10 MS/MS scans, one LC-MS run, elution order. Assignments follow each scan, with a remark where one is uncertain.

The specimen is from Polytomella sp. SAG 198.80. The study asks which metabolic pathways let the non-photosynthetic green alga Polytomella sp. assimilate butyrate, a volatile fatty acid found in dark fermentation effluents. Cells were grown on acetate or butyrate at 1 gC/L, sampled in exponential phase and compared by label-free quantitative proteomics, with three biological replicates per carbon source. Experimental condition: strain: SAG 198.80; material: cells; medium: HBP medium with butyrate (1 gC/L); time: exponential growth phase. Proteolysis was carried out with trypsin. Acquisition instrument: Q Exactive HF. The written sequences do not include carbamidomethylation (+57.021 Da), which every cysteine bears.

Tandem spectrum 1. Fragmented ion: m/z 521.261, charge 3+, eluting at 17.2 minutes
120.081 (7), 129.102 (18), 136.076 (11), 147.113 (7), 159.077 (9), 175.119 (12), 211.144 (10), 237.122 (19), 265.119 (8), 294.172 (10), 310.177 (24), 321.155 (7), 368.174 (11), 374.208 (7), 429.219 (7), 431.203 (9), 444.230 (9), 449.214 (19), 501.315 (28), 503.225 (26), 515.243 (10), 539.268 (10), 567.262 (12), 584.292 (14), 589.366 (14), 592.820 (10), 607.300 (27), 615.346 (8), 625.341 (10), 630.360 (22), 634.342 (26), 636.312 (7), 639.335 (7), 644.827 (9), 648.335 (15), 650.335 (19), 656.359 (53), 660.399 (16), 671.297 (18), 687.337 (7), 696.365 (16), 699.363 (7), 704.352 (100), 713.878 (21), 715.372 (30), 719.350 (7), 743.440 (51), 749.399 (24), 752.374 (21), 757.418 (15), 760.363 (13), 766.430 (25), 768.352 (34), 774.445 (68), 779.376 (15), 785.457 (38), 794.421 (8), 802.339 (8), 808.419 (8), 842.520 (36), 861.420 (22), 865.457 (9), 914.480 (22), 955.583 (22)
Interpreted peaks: Imm-F = 120.08, y1-H2O+ = 129.10, y1+ = 147.11, b3+ = 368.17, y3+ = 431.20, b8++ = 444.23, b4+ = 515.24, y6-CH4SO+ = 696.37, b6+ = 699.36, y6+ = 760.36, y7+ = 861.42
Potential peptides:
  VHMFLATSEIHM[Oxidation]K at M+2 (70%)

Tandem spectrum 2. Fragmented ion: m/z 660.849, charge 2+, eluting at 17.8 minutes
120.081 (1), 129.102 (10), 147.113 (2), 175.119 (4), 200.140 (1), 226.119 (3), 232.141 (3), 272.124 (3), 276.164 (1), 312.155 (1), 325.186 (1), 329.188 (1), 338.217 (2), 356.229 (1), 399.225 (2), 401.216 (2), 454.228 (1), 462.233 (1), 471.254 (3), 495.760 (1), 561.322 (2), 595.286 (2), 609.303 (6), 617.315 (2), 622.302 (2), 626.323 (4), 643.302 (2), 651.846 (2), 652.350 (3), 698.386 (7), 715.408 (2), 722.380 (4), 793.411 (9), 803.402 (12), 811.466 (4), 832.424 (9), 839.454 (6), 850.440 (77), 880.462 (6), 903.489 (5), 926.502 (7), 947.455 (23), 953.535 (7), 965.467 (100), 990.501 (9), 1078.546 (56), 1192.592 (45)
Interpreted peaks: Imm-F = 120.08, y1+ = 175.12, b2-NH3+ = 226.12, b3-H2O+ = 338.22, b3+ = 356.23, b4-NH3+ = 454.23, y4+ = 462.23, b4+ = 471.25, y5+ = 609.30, prec-H2O++ = 651.85, prec-H2O++ 13C = 652.35, y6+ = 722.38, y7+ = 793.41, y8-H2O+ = 832.42, y8+ = 850.44, y9-H2O+ = 947.46, y9+ = 965.47, y10+ = 1078.55, y11+ = 1192.59
Potential peptides:
  KNLN[Deamidated]GAIFSAER (99%)

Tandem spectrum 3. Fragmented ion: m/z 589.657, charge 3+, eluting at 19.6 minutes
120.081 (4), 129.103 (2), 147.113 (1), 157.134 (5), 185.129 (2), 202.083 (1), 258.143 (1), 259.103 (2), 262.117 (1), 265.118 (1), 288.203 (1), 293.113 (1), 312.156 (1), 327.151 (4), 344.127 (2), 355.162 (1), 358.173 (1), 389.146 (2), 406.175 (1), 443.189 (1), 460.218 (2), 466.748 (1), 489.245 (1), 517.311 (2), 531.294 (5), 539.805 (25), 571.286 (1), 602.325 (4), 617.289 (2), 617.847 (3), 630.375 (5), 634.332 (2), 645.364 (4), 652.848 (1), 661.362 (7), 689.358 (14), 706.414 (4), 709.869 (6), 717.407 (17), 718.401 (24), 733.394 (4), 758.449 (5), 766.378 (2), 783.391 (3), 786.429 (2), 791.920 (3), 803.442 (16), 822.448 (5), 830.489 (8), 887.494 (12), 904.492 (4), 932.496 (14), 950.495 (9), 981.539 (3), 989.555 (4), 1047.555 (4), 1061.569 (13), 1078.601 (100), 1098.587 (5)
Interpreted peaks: Imm-F = 120.08, y1-H2O+ = 129.10, y1+ = 147.11, a2+ = 157.13, b2+ = 185.13, int NS = 202.08, y2-NH3+ = 258.14, int NSG = 259.10, int FN = 262.12, int NSGV = 358.17, int FNSG = 406.18, y10-NH3++ = 531.29, y10++ = 539.81, y12++ = 617.85, int PGPRPE = 634.33, b13-H2O++ = 652.85, y13++ = 661.36, b7+ = 689.36, y14-NH3++ = 709.87, y15++ = 791.92, y9+ = 981.54, y10-NH3+ = 1061.57, y10+ = 1078.60
Potential peptides:
  AIFNSGVPGPRPEVAQK (90%)

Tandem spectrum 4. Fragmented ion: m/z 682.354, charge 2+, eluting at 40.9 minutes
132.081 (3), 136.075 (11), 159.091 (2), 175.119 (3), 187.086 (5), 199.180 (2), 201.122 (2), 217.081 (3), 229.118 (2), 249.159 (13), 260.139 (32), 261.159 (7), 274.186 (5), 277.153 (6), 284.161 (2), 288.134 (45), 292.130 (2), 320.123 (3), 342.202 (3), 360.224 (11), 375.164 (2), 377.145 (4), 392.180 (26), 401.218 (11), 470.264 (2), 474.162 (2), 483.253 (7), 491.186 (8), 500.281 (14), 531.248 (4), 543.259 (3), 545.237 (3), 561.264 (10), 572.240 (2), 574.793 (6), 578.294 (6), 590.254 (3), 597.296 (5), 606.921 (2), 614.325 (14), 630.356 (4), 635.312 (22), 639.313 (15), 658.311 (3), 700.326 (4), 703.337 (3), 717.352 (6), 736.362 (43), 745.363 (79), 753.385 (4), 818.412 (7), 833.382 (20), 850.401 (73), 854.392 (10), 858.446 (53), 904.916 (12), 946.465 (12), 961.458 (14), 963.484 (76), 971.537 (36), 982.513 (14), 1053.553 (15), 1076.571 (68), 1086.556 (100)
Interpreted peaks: Imm-Y = 136.08, y1+ = 175.12, a2+ = 249.16, y2+ = 274.19, b2+ = 277.15, int LDL = 342.20, b3+ = 392.18, y4-NH3+ = 483.25, y4+ = 500.28, y5-NH3+ = 597.30, y5+ = 614.33, y6+ = 745.36, y7+ = 858.45, y8+ = 971.54, y9+ = 1086.56
Potential peptides:
  YLDLIMNPEVR at M+1 (99%)

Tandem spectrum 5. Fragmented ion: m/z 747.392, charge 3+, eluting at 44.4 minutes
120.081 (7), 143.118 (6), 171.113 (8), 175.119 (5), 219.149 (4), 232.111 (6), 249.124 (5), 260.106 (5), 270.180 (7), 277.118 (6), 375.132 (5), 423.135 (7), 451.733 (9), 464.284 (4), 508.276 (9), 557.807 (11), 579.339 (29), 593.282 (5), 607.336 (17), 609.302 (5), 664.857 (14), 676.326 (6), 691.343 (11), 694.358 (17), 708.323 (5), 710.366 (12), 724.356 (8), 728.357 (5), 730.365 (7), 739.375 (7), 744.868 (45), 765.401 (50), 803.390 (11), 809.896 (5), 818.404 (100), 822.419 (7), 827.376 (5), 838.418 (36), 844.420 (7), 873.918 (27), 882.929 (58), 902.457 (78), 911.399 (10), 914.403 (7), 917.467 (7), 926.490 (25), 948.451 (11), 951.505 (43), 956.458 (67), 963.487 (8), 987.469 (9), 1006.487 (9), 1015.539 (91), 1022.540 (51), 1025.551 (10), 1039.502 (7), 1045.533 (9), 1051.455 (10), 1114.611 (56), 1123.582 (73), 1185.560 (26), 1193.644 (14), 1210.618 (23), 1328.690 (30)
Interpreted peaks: none
Potential peptides: no reliable match

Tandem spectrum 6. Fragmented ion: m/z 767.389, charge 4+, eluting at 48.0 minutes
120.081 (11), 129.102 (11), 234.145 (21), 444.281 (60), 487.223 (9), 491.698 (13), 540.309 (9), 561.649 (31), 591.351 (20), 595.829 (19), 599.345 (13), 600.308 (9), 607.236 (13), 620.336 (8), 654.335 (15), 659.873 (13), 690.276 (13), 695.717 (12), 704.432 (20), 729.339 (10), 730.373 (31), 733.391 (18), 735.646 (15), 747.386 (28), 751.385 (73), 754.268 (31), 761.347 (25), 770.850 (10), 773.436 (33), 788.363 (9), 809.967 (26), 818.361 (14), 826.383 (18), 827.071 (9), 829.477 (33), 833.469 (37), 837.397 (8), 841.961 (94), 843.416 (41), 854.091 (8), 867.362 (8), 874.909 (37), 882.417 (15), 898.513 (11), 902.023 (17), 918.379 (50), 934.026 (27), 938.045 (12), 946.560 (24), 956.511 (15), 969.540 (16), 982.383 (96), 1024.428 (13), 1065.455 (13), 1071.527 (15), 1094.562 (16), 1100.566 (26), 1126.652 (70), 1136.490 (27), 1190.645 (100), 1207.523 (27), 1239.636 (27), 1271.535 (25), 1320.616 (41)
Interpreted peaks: Imm-F = 120.08, y1-H2O+ = 129.10, y2+ = 234.15, y4+ = 444.28, int PM[Oxidation]IE = 487.22, b8++ = 491.70, y14+++ = 561.65, y5+ = 591.35, y10++ = 595.83, y15+++ = 599.35, int PM[Oxidation]IEL = 600.31, y11++ = 659.87, y18+++ = 695.72, y6+ = 704.43, prec-CH4SO++++ = 751.39, b6+ = 754.27, b13++ = 761.35, y13++ = 773.44, b20+++ = 788.36, y14-CH4SO++ = 809.97, b14++ = 818.36, y7+ = 833.47, y14++ = 841.96, b7+ = 867.36, b15++ = 874.91, y15++ = 898.51, y16-CH4SO++ = 902.02, y16++ = 934.03, y8+ = 946.56, y17++ = 969.54, b8+ = 982.38, y10-CH4SO+ = 1126.65, y10+ = 1190.65, b11+ = 1271.54
Potential peptides:
  KDM[Dioxidation]TDMLDFAALHNIKPM[Oxidation]IELFPLSK (50%)
  KDMTDM[Dioxidation]LDFAALHNIKPM[Oxidation]IELFPLSK (40%)
Same sequence; the site is what is uncertain.

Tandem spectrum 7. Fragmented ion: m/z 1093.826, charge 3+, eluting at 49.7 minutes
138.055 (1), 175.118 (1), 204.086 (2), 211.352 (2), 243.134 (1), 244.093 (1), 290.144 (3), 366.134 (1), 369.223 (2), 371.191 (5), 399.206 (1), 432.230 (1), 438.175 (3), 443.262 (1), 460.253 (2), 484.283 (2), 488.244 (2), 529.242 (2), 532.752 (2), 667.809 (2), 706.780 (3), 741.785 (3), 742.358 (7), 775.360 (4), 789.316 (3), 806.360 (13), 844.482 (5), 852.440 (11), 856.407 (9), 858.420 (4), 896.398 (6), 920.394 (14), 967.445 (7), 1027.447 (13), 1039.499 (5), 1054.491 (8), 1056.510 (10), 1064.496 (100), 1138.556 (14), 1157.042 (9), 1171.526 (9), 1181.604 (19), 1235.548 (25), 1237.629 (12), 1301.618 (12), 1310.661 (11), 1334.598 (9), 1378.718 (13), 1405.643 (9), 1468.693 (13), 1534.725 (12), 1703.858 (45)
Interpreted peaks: y1+ = 175.12, b2+ = 244.09, y3+ = 399.21, b4+ = 438.18, y11++ = 667.81, b12-H2O++ = 706.78, y6-CH4SO+ = 742.36, y6+ = 806.36, y7-CH4SO+ = 856.41, y7+ = 920.39, b9+ = 1027.45, y10+ = 1235.55, y11+ = 1334.60, y12+ = 1405.64, y13+ = 1534.73
Potential peptides:
  ENGHPYSEICNESIIEAVDSLNPYM[Oxidation]HSR at M+2 (85%)

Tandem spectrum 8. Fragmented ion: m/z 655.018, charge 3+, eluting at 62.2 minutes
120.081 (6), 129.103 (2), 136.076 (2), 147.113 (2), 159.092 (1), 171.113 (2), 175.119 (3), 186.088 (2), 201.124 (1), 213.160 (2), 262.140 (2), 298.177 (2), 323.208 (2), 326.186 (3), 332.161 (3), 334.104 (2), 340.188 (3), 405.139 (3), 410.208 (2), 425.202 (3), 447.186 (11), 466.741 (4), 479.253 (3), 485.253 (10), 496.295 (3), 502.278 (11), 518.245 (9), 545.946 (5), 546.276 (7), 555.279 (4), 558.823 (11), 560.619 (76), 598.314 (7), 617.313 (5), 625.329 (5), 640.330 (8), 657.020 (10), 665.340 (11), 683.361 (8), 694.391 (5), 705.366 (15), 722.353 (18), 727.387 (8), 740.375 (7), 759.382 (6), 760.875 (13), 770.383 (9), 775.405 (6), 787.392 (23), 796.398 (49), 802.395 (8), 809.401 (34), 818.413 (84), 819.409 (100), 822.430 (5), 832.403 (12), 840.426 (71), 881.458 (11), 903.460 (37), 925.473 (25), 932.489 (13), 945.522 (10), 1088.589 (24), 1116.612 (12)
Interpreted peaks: Imm-F = 120.08, b2+ = 171.11, y1+ = 175.12, y8++ = 410.21, y16+++ = 560.62, y17+++ = 598.31, y6+ = 665.34, y7+ = 722.35, y8-NH3+ = 802.40, y8+ = 819.41, y16++ = 840.43, y18++ = 925.47, b9+ = 932.49, y11+ = 1088.59
Potential peptides:
  LGLPELTLGVLPGFGGTQR, carrying a potassium ion in place of a proton (+37.956 Da) at an undetermined site (90%)

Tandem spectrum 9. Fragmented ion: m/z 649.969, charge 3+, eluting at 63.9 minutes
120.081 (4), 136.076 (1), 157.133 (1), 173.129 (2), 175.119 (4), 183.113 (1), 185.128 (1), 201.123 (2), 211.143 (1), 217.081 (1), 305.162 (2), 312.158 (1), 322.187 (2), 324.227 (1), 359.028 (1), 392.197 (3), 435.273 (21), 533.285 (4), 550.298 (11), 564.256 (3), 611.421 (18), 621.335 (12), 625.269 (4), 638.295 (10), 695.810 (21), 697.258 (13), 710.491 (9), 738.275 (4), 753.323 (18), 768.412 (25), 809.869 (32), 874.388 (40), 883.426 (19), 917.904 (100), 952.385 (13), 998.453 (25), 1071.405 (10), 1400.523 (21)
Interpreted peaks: Imm-F = 120.08, int AI-CO = 157.13, a2+ = 173.13, y1+ = 175.12, b2-H2O+ = 183.11, int AI = 185.13, b2+ = 201.12, int SE = 217.08, y2-NH3+ = 305.16, b3-H2O+ = 312.16, y2+ = 322.19, y3+ = 435.27, y4+ = 550.30, y5+ = 621.34, y12++ = 695.81, y13++ = 753.32, y6+ = 768.41, y14++ = 809.87, y15++ = 874.39, y7+ = 883.43, y16++ = 917.90, y8+ = 998.45
Potential peptides:
  ISELDDAAIDDFADLFR and a sodium ion in place of a proton (+21.982 Da), position not fixed by the fragments (90%)

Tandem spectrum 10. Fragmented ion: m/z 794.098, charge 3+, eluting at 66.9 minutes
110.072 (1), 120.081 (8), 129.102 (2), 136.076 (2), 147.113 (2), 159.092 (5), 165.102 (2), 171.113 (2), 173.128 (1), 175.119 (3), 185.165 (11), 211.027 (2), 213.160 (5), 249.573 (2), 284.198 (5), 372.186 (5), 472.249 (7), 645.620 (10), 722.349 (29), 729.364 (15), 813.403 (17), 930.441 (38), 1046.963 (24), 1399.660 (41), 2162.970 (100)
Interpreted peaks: Imm-H = 110.07, y1-H2O+ = 129.10, Imm-Y = 136.08, y1+ = 147.11, Imm-W = 159.09, a2+ = 185.17, b2+ = 213.16, b3+ = 284.20, int ASNV = 372.19, y4+ = 472.25, y6+ = 722.35, y11+ = 1399.66
Potential peptides:
  VLASNVVALLWNTYISYTSHK at M+1 (90%)